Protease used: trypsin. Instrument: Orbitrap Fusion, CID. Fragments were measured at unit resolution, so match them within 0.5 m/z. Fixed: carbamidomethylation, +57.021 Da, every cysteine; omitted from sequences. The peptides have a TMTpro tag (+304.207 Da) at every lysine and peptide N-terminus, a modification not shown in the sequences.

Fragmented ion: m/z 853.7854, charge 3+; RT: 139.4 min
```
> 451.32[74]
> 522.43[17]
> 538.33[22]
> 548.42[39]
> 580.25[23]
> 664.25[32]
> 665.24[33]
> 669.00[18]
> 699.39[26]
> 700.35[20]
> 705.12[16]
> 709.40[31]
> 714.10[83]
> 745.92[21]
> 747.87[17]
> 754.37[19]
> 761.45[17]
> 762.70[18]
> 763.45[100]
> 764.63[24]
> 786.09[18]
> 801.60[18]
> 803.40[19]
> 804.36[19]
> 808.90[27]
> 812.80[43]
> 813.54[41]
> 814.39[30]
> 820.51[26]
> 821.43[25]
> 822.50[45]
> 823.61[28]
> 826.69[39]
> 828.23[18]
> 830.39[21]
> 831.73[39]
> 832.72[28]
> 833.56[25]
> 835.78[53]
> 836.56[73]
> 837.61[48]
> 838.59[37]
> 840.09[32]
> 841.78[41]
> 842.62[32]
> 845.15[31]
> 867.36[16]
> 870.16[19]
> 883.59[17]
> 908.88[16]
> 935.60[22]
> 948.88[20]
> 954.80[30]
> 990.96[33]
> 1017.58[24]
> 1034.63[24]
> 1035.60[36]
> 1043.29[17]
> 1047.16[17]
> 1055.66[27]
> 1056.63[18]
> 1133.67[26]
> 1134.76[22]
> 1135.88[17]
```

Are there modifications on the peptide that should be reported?
No.

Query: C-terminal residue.
Arginine [R].

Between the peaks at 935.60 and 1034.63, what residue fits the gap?
It works out to 99.03, which fits valine (V) (residue mass 99.07).

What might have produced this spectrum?
EQHPESGEEVVVLLEYLER
Probability: 0.99

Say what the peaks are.
y4 (580.25); y5 +E (709.40); y6 +L (822.50); y7 +L (935.60); y8 +V (1034.63); y9 +V (1133.67); y12 2+ +EEV (745.92); b3 +EQH (699.39); b9 2+ (664.25); b10 2+ +V (714.10); b11 2+ +V (763.45); b12 2+ +V (812.80); y8-NH3 (1017.58); y6 13C (823.61); y9 13C (1134.76)

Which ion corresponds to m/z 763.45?
For m/z 763.45, the assignment is b11 2+: the first 11 residues (EQHPESGEEVV), charge 2+.